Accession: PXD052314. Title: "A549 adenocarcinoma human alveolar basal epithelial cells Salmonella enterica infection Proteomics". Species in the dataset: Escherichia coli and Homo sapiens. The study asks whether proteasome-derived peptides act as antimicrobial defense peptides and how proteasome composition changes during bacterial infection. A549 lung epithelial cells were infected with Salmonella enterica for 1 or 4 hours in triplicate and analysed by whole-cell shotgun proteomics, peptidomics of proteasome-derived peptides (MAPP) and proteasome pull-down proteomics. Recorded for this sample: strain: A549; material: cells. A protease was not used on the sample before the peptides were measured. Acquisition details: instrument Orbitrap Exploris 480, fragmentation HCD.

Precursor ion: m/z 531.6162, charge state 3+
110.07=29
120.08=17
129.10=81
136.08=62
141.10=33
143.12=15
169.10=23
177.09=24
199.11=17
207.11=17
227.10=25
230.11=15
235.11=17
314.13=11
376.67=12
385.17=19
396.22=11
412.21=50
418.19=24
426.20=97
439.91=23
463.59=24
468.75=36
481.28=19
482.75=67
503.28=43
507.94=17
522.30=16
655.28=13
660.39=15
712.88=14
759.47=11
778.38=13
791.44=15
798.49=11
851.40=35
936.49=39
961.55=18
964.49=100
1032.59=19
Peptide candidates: {"APESAPLKSKMIYAS": "about even"}
Precursor neutral mass: 1591.827 Da
Marked peaks: 136.08 is imm. Y, 141.10 is a2, 177.09 is y2, 169.10 is b2, 385.17 is b4, 507.94 is y14^3, 712.88 is y13^2